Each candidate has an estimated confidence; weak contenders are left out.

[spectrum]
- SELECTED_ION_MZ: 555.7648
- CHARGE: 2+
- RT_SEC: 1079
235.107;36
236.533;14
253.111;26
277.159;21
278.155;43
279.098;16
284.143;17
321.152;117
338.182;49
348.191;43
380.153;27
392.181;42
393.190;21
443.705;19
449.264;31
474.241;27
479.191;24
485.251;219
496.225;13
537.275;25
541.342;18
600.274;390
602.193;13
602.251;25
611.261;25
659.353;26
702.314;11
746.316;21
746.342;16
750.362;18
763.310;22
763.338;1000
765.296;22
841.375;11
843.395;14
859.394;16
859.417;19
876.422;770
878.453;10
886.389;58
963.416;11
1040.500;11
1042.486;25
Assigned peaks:
  338.182 y2 +YR
  485.251 y3 +F
  600.274 y4 +D
  763.338 y5 +Y
  876.422 y6 +L
  235.107 b2 +AY
  348.191 b3 +L
  321.152 y2-NH3
  746.316 y5-NH3
  859.394 y6-NH3
  279.098 int YD
  392.181 int LYD
First choice: AYLYDFYR, 0.99
Mods: none; Mass error: -2.8 ppm; Bonds covered: 5 of 7; From protein: Vacuolar protein sorting-associated protein 16 (VPS16, Q03308); Location: 574-581; Order taken from the database: A1-Y2, Y7-R8

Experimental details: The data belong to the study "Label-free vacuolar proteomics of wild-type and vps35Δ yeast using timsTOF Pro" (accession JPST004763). Sample from Saccharomyces cerevisiae. The sample: strain: BY4741; material: isolated vacuoles; genotype: wild type; time: stationary phase. Digestion protease: trypsin. Acquisition was done on timsTOF Pro.